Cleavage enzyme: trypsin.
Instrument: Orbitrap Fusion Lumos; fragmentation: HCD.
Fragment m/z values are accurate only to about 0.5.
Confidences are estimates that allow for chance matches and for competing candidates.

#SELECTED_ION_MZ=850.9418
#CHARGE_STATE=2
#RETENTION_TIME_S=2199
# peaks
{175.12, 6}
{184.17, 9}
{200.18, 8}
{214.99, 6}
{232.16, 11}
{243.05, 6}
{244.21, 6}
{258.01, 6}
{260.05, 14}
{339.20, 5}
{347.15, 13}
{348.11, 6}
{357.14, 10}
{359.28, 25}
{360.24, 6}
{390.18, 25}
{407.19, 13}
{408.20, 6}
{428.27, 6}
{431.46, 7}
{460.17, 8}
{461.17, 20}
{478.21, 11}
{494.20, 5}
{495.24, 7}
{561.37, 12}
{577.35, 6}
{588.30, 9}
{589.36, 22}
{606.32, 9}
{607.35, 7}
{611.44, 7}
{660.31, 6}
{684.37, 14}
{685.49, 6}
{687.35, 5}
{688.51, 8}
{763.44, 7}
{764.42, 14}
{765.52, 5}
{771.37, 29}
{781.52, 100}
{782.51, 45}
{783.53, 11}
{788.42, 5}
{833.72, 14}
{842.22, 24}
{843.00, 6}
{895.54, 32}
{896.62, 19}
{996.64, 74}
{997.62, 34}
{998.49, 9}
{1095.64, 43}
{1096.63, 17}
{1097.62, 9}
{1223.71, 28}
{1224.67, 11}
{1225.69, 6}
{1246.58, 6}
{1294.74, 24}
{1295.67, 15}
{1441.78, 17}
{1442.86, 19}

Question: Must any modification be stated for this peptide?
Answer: The answer is no.

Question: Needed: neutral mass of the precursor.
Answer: Mass (neutral) 1699.869 Da, computed as (m/z − 1.00728) × 2.

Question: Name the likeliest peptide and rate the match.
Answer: QMFAQVTNPPIDALR
How sure: 99%

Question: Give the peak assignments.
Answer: y1 at 175.12, a2 at 232.16, b2-NH3 at 243.05, b2 at 260.05, y3 at 359.28, y3 isotope at 360.24, b3-NH3 at 390.18, b3 at 407.19, b4-H2O at 460.17, b4-NH3 at 461.17, b4 at 478.21, b5-H2O at 588.30, b5-NH3 at 589.36, b5 at 606.32, y6 at 684.37, y6 isotope at 685.49, b6-H2O at 687.35, y7-H2O at 763.44, y7-NH3 at 764.42, y7-NH3 isotope at 765.52, y7 at 781.52, y7 isotope at 782.51, b7-H2O at 788.42, precursor-H2O^2+ at 842.22, y8 at 895.54, y8 isotope at 896.62, y9 at 996.64, y9 isotope at 997.62, y10 at 1095.64, y10 isotope at 1096.63, y11 at 1223.71, y11 isotope at 1224.67, y12 at 1294.74, y12 isotope at 1295.67, y13 at 1441.78

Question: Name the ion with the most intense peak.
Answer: mz=781.52; ion=y7; description=the last 7 residues (PPIDALR), charge 1+

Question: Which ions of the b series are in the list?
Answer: b2, b3, b4 and b5.

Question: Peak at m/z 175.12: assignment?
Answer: The peak at m/z 175.12 belongs to y1, i.e. the last residue (R), charge 1+.